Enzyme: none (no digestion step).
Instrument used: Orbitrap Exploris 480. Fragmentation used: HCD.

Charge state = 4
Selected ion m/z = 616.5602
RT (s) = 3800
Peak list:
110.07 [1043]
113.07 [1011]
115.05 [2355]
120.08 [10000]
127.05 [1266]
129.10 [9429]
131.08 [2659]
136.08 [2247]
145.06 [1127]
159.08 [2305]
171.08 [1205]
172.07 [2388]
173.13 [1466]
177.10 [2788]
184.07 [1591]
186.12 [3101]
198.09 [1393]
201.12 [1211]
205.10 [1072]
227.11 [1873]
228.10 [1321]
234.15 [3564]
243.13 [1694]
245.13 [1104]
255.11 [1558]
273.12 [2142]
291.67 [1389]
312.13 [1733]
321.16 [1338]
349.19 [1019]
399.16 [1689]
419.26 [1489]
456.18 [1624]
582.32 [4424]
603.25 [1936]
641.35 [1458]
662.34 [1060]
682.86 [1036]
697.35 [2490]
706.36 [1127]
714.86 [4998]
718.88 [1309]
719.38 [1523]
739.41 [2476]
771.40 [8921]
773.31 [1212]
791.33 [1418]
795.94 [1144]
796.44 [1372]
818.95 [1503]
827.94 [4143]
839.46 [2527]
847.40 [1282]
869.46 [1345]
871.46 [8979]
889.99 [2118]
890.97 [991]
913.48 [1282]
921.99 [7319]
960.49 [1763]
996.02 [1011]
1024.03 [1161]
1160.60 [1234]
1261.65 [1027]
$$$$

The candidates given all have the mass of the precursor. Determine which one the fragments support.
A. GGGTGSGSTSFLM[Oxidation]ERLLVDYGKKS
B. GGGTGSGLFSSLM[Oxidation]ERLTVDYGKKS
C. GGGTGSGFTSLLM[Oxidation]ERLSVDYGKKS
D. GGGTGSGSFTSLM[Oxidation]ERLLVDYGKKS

Choose C, GGGTGSGFTSLLM[Oxidation]ERLSVDYGKKS. b and y ion matches: 9 for A, 9 for B, 15 for C and 10 for D.

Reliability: almost certain
Labelled peaks: y2 = 234.15 | y4 = 419.26 | y5 = 582.32 | y5++ = 291.67 | y6 = 697.35 | y11++ = 641.35 | y12++ = 714.86 | y13++ = 771.40 | y14++ = 827.94 | y15++ = 871.46 | y16++ = 921.99 | y18++ = 1024.03 | b2 = 115.05 | b3 = 172.07 | b4 = 273.12 | y12-CH4SO++ = 682.86 | y13-CH4SO++ = 739.41 | y14-H2O++ = 818.95 | y15-CH4SO++ = 839.46 | y16-CH4SO++ = 889.99 | y16-NH3++ = 913.48 | b4-H2O = 255.11 | b5-H2O = 312.13 | b6-H2O = 399.16 | b7-H2O = 456.18 | b10-H2O = 791.33 | a4 = 245.13 | internal GS-H2O = 127.05 | internal GT-CO = 131.08 | internal GS = 145.06 | internal GT = 159.08 | internal SL-CO = 173.13 | internal GF-CO = 177.10 | internal GK = 186.12 | internal SL = 201.12 | internal GF = 205.10 | internal YGK = 349.19 | imm(F) = 120.08 | imm(Y) = 136.08